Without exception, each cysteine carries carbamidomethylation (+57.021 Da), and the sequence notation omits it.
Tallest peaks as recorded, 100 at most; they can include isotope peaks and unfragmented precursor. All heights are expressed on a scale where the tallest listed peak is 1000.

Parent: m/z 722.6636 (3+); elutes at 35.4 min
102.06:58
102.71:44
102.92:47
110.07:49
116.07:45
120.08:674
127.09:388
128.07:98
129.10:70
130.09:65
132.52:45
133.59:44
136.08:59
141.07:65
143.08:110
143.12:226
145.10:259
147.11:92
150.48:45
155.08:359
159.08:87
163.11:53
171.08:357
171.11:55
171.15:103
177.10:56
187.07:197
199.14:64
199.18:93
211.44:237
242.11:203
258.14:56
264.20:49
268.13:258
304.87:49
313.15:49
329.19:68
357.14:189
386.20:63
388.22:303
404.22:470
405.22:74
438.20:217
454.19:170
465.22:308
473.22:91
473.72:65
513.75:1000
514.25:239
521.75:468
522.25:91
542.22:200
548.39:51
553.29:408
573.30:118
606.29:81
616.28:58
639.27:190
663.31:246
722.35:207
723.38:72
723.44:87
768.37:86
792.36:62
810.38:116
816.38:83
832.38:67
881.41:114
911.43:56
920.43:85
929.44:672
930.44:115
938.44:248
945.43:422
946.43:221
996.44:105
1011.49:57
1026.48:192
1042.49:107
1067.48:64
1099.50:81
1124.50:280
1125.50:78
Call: GEP(ox)GPP(ox)GPAGFAGP(ox)P(ox)GADGQP(ox)GAK - 35%
Fragment matches: 102.06 (imm. E), 120.08 (imm. F), 129.10 (y1-H2O), 130.09 (y1-NH3), 147.11 (y1), 159.08 (a2), 187.07 (b2), 242.11 (internal-AGP(ox)), 258.14 (y3-NH3), 268.13 (internal-P(ox)GP), 357.14 (b4), 388.22 (y4), 438.20 (internal-P(ox)GPP(ox)G), 454.19 (b5), 465.22 (y10^2+), 521.75 (y11^2+), 522.25 (y11^2+ isotope), 542.22 (internal-P(ox)GADGQ), 573.30 (y6), 816.38 (y9), 911.43 (y10-H2O), 929.44 (y10), 930.44 (y10 isotope), 996.44 (b11), 1042.49 (y11), 1067.48 (b12), 1099.50 (y12), 1124.50 (b13), 1125.50 (b13 isotope)

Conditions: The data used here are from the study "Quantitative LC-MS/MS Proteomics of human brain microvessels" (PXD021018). Species sampled: Homo sapiens. Sample details: material: brain microvessels; extract: tryptic peptides (FASP). Proteins were subjected to digestion with trypsin. The peptide ions were fragmented by HCD; the mass spectrometer was Q Exactive HF.